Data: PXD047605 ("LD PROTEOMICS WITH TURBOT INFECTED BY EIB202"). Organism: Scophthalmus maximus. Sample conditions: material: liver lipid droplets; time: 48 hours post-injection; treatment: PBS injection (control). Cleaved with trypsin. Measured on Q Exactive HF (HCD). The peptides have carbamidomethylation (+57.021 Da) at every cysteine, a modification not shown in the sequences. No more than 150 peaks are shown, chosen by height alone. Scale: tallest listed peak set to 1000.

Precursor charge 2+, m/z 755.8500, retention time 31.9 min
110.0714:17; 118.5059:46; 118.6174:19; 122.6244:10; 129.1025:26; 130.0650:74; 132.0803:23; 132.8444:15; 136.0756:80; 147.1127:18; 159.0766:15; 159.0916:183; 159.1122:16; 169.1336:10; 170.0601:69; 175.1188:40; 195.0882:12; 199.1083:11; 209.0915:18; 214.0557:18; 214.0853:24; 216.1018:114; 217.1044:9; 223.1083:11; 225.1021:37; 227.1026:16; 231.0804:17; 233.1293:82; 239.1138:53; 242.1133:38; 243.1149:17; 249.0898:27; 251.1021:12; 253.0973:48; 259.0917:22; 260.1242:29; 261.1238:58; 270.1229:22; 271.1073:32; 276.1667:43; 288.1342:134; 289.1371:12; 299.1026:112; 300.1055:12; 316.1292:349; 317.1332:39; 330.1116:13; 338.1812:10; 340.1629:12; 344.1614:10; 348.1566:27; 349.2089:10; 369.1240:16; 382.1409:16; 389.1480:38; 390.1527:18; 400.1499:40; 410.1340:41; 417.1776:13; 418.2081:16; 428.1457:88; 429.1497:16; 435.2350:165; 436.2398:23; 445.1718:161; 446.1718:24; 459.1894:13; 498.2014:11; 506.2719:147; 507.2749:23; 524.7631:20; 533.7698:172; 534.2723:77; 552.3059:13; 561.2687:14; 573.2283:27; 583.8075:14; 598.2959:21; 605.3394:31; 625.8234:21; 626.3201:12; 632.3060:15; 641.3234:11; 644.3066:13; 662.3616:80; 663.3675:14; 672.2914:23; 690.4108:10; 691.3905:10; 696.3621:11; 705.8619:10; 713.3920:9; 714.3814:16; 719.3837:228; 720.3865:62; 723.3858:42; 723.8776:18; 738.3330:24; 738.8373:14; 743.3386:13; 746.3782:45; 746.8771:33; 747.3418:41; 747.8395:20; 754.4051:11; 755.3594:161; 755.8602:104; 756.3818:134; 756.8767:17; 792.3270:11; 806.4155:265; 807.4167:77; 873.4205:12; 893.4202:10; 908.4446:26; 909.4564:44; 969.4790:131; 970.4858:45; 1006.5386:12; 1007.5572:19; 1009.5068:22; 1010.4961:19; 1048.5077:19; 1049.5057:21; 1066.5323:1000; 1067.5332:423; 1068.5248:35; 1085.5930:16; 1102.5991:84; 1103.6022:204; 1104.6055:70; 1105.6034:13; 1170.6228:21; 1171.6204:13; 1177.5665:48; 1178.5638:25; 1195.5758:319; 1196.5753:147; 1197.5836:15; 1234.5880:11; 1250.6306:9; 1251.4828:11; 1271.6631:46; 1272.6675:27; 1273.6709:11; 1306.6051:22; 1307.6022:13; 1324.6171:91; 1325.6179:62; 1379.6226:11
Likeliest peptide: WEEPYSGGVAPYR [99%]
Mods: none
Mass error: -2.2 ppm
Matched intensity: 64%
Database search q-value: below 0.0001
Neutral mass: 1509.685 Da
Residues whose order the peaks leave open: none
Assigned peaks: Y immonium at 136.0756, W immonium at 159.0916, y1 at 175.1188, int(EP-CO) at 199.1083, int(EP-H2O) at 209.0915, int(YS-CO) at 223.1083, int(EP) at 227.1026, int(PY-CO) at 233.1293, int(YS) at 251.1021, int(EE) at 259.0917, int(PY) at 261.1238, a2 at 288.1342, a2 iso1 at 289.1371, b2 at 316.1292, b2 iso1 at 317.1332, y2 at 338.1812, int(PYS) at 348.1566, a3 at 417.1776, y3-NH3 at 418.2081, y3 at 435.2350, y3 iso1 at 436.2398, b3 at 445.1718, b3 iso1 at 446.1718, y4 at 506.2719, y4 iso1 at 507.2749, y10-H2O 2+ at 524.7631, y10 2+ at 533.7698, y10 2+ iso1 at 534.2723, int(PYSGGV) at 561.2687, y11 2+ at 598.2959, y5 at 605.3394, y6 at 662.3616, y6 iso1 at 663.3675, y7 at 719.3837, y7 iso1 at 720.3865, parent-NH3 2+ at 747.3418, parent-NH3 2+ iso1 at 747.8395, b6 at 792.3270, y8 at 806.4155, y8 iso1 at 807.4167, y9 at 969.4790, y9 iso1 at 970.4858, y10-NH3 at 1049.5057, y10 at 1066.5323, y10 iso1 at 1067.5332, y11-H2O at 1177.5665, y11-H2O iso1 at 1178.5638, y11 at 1195.5758, y11 iso1 at 1196.5753, y11 iso2 at 1197.5836, y12-H2O at 1306.6051, y12-H2O iso1 at 1307.6022, y12 at 1324.6171, y12 iso1 at 1325.6179